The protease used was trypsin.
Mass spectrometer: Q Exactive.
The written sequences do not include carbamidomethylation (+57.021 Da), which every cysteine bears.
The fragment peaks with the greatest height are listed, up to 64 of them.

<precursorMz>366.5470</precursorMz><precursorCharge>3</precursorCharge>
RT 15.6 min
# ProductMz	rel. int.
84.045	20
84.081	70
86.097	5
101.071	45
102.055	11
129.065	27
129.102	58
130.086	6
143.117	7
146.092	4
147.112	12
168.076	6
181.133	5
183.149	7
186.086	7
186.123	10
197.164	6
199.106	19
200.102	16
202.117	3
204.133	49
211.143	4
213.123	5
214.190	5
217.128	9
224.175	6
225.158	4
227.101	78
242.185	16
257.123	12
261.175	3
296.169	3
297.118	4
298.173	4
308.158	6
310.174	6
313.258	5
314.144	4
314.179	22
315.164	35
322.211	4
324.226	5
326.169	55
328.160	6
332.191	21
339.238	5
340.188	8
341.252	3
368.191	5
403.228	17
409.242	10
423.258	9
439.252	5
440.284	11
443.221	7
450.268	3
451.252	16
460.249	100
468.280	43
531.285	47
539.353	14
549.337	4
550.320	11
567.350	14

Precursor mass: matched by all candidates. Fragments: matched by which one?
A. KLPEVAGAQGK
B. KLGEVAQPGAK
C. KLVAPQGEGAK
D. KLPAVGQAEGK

Candidate A.

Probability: 0.99
Annotated peaks:
- 147.112: y1 +K
- 204.133: y2 +G
- 332.191: y3 +Q
- 403.228: y4 +A
- 202.117: y4²⁺
- 460.249: y5 +G
- 531.285: y6 +A
- 242.185: b2 +KL
- 339.238: b3 +P
- 468.280: b4 +E
- 567.350: b5 +V
- 129.102: y1-H2O
- 130.086: y1-NH3
- 186.123: y2-H2O
- 314.179: y3-H2O
- 315.164: y3-NH3
- 443.221: y5-NH3
- 224.175: b2-H2O
- 225.158: b2-NH3
- 322.211: b3-NH3
- 450.268: b4-H2O
- 451.252: b4-NH3
- 549.337: b5-H2O
- 550.320: b5-NH3
- 214.190: a2
- 440.284: a4
- 539.353: a5
- 129.065: internal AG
- 183.149: internal LP-CO
- 186.086: internal QG
- 199.106: internal PE-CO
- 200.102: internal AQ
- 211.143: internal LP
- 227.101: internal PE
- 257.123: internal GAQ
- 308.158: internal PEV-H2O
- 314.144: internal GAQG
- 326.169: internal PEV
- 328.160: internal AGAQ
- 340.188: internal LPE
- 439.252: internal LPEV
- 84.045: imm(E-H2O)
- 84.081: imm(K-NH3)
- 86.097: imm(L/I)
- 101.071: imm(Q)
- 102.055: imm(E)